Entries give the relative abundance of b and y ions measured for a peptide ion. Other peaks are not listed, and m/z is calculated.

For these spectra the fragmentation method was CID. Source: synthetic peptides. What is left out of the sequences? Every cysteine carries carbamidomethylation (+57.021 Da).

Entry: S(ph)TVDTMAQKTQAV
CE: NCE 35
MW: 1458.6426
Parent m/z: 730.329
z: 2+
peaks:
[317.182, 3] "y3+"
[368.122, 5] "b3+"
[418.230, 9] "y4+"
[521.717, 1] "b9++"
[546.325, 26] "y5+"
[546.771, 14] "y10++"
[572.241, 3] "b10++"
[584.196, 5] "b5+"
[596.306, 6] "y11++"
[636.271, 24] "b11++"
[646.829, 2] "y12++"
[671.789, 100] "b12++"
[674.383, 26] "y6+"
[715.237, 9] "b6+"
[745.420, 19] "y7+"
[786.274, 3] "b7+"
[876.461, 7] "y8+"
[914.333, 11] "b8+"
[977.508, 5] "y9+"
[1042.427, 11] "b9+"
[1092.535, 7] "y10+"
[1143.475, 8] "b10+"
[1271.534, 11] "b11+"

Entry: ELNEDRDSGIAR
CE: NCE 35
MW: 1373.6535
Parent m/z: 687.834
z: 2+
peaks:
[246.156, 5] "y2+"
[359.240, 5] "y3+"
[379.177, 2] "b6++"
[387.714, 49] "y7++"
[416.262, 5] "y4+"
[445.228, 22] "y8++"
[486.219, 2] "b4+"
[503.294, 100] "y5+"
[566.771, 5] "y10++"
[600.778, 7] "b11++"
[601.246, 7] "b5+"
[618.321, 17] "y6+"
[623.313, 41] "y11++"
[757.348, 10] "b6+"
[774.422, 5] "y7+"
[872.374, 76] "b7+"
[1129.512, 5] "b10+"
[1200.549, 15] "b11+"

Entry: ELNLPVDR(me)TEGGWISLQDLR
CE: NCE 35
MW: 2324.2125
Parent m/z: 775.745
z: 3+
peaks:
[243.134, 2] "b2+"
[288.203, 5] "y2+"
[357.177, 4] "b3+"
[403.230, 4] "y3+"
[422.748, 2] "y7++"
[470.261, 7] "b4+"
[515.788, 3] "y8++"
[531.289, 8] "y4+"
[544.298, 2] "y9++"
[572.809, 1] "y10++"
[591.312, 3] "b10++"
[619.822, 4] "b11++"
[637.330, 3] "y11++"
[644.373, 13] "y5+"
[648.333, 2] "b12++"
[666.382, 3] "b6+"
[687.854, 3] "y12++"
[731.405, 42] "y6+"
[741.373, 29] "b13++"
[797.915, 21] "b14++"
[830.426, 4] "y14++"
[841.431, 7] "b15++"
[844.489, 25] "y7+"
[879.960, 3] "y15++"
[897.973, 4] "b16++"
[928.487, 100] "y16++"
[962.002, 3] "b17++"
[985.029, 8] "y17++"
[1019.516, 7] "b18++"
[1030.568, 3] "y8+"
[1042.050, 18] "y18++"
[1076.058, 2] "b19++"
[1098.592, 1] "y19++"
[1144.611, 6] "y10+"
[1181.616, 2] "b10+"
[1295.659, 2] "b12+"

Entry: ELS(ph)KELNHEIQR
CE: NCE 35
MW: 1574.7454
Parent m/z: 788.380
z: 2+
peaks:
[243.134, 1] "b2+"
[303.178, 14] "y2+"
[398.707, 7] "y6++"
[410.132, 2] "b3+"
[416.262, 28] "y3+"
[447.702, 3] "b7++"
[455.249, 3] "y7++"
[516.232, 1] "b8++"
[519.770, 11] "y8++"
[538.227, 3] "b4+"
[545.304, 43] "y4+"
[583.817, 100] "y9++"
[637.295, 6] "b10++"
[667.270, 41] "b5+"
[682.363, 71] "y5+"
[701.324, 1] "b11++"
[723.859, 29] "y11++"
[796.406, 36] "y6+"
[894.397, 4] "b7+"
[909.490, 45] "y7+"
[1038.533, 29] "y8+"
[1166.628, 4] "y9+"
[1273.582, 3] "b10+"
[1333.626, 1] "y10+"
[1401.641, 3] "b11+"

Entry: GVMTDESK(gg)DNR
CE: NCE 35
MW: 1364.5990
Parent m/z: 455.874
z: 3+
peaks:
[157.097, 4] "b2+"
[288.138, 1] "b3+"
[289.162, 2] "y2+"
[404.189, 12] "y3+"
[431.704, 2] "y6++"
[489.218, 3] "y7++"
[539.742, 19] "y8++"
[596.251, 9] "b10++"
[605.262, 100] "y9++"

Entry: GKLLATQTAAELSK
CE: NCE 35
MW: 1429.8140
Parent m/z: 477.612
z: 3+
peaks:
[186.124, 25] "b2+"
[234.145, 8] "y2+"
[309.676, 8] "y6++"
[347.229, 25] "y3+"
[356.721, 33] "b7++"
[360.200, 17] "y7++"
[407.245, 33] "b8++"
[412.292, 50] "b4+"
[424.230, 17] "y8++"
[442.764, 67] "b9++"
[483.329, 17] "b5+"
[510.272, 33] "y10++"
[547.309, 100] "y5+"
[566.814, 17] "y11++"
[584.377, 17] "b6+"
[599.346, 17] "b12++"
[618.346, 42] "y6+"
[623.356, 25] "y12++"
[712.435, 17] "b7+"
[719.393, 58] "y7+"

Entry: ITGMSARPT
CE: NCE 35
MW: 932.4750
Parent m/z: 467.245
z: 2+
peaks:
[215.139, 33] "b2+"
[217.118, 14] "y2+"
[272.160, 5] "b3+"
[359.189, 2] "b7++"
[360.179, 2] "y7++"
[373.219, 8] "y3+"
[403.201, 12] "b4+"
[407.716, 5] "b8++"
[410.703, 11] "y8++"
[444.257, 19] "y4+"
[490.233, 3] "b5+"
[531.289, 47] "y5+"
[561.270, 3] "b6+"
[662.329, 7] "y6+"
[717.371, 21] "b7+"
[719.350, 100] "y7+"
[820.398, 13] "y8+"

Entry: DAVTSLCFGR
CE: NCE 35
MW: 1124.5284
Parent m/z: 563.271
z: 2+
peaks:
[175.119, 2] "y1+"
[187.071, 9] "b2+"
[232.140, 6] "y2+"
[286.140, 25] "b3+"
[370.181, 1] "y6++"
[379.209, 13] "y3+"
[387.187, 18] "b4+"
[420.705, 4] "y7++"
[470.239, 28] "y8++"
[474.219, 7] "b5+"
[505.758, 1] "y9++"
[539.240, 43] "y4+"
[587.304, 12] "b6+"
[652.324, 22] "y5+"
[739.356, 36] "y6+"
[747.334, 8] "b7+"
[840.403, 100] "y7+"
[894.403, 5] "b8+"
[939.472, 5] "y8+"
[951.424, 3] "b9+"

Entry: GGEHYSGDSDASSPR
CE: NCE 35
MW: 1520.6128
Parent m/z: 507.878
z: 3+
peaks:
[175.119, 1] "y1+"
[259.140, 4] "y5++"
[272.172, 7] "y2+"
[316.654, 3] "y6++"
[359.204, 34] "y3+"
[360.170, 11] "y7++"
[381.152, 1] "b4+"
[402.151, 11] "b8++"
[446.236, 100] "y4+"
[489.710, 20] "y10++"
[517.273, 30] "y5+"
[538.699, 92] "b11++"
[544.215, 2] "b5+"
[582.215, 20] "b12++"
[625.731, 5] "b13++"
[631.247, 4] "b6+"
[632.300, 11] "y6+"
[688.269, 3] "b7+"
[719.332, 2] "y7+"
[803.295, 12] "b8+"
[890.328, 5] "b9+"
[891.380, 2] "y9+"
[1005.354, 6] "b10+"

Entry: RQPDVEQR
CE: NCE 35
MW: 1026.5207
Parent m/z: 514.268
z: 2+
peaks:
[175.119, 7] "y1+"
[285.167, 11] "b2+"
[298.661, 1] "b5++"
[303.178, 91] "y2+"
[363.182, 2] "b6++"
[372.188, 2] "y6++"
[382.220, 2] "b3+"
[427.212, 4] "b7++"
[432.220, 1] "y3+"
[436.217, 5] "y7++"
[497.247, 93] "b4+"
[531.289, 62] "y4+"
[596.315, 13] "b5+"
[646.315, 5] "y5+"
[725.358, 100] "b6+"
[743.368, 19] "y6+"
[853.416, 16] "b7+"
[871.427, 16] "y7+"

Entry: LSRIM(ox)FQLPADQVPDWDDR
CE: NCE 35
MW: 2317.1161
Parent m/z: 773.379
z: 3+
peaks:
[290.146, 2] "y2+"
[402.170, 8] "y6++"
[446.739, 3] "b7++"
[451.704, 1] "y7++"
[503.281, 6] "b8++"
[573.247, 1] "y9++"
[587.326, 3] "b10++"
[591.252, 3] "y4+"
[608.765, 2] "y10++"
[617.344, 2] "b5+"
[644.840, 4] "b11++"
[657.291, 24] "y11++"
[706.279, 2] "y5+"
[708.869, 18] "b12++"
[713.833, 5] "y12++"
[758.403, 100] "b13++"
[764.412, 3] "b6+"
[803.332, 84] "y6+"
[851.397, 1] "y14++"
[892.471, 5] "b7+"
[902.400, 7] "y7+"
[957.483, 3] "b16++"
[1005.555, 19] "b8+"
[1014.996, 2] "b17++"
[1030.459, 3] "y8+"
[1145.486, 2] "y9+"
[1313.576, 7] "y11+"
[1515.799, 2] "b13+"

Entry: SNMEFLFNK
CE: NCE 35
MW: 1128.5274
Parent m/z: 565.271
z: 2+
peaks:
[202.082, 31] "b2+"
[261.156, 29] "y2+"
[333.123, 16] "b3+"
[399.213, 3] "y6++"
[408.224, 66] "y3+"
[462.165, 25] "b4+"
[464.733, 22] "y7++"
[521.308, 53] "y4+"
[609.234, 20] "b5+"
[668.377, 100] "y5+"
[722.318, 35] "b6+"
[797.419, 89] "y6+"
[869.386, 17] "b7+"
[928.460, 100] "y7+"
[983.429, 8] "b8+"

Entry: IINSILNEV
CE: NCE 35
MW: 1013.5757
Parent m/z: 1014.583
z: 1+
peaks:
[341.218, 3] "b3+"
[428.250, 10] "b4+"
[474.256, 3] "y4+"
[541.334, 26] "b5+"
[587.340, 3] "y5+"
[654.419, 24] "b6+"
[674.372, 3] "y6+"
[768.461, 17] "b7+"
[788.415, 7] "y7+"
[897.504, 100] "b8+"

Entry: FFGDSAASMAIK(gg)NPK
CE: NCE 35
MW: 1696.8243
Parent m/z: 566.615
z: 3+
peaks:
[244.166, 1] "y2+"
[295.144, 7] "b2+"
[357.219, 2] "y5++"
[358.208, 6] "y3+"
[392.737, 1] "y6++"
[458.258, 1] "y7++"
[467.193, 1] "b4+"
[501.774, 2] "y8++"
[537.292, 1] "y9++"
[554.225, 2] "b5+"
[600.346, 6] "y4+"
[616.327, 3] "y11++"
[670.819, 1] "b12++"
[673.840, 2] "y12++"
[702.351, 100] "y13++"
[713.430, 5] "y5+"
[727.840, 1] "b13++"
[775.885, 6] "y14++"
[776.367, 6] "b14++"
[783.331, 1] "b8+"
[784.468, 4] "y6+"
[915.508, 1] "y7+"
[985.408, 2] "b10+"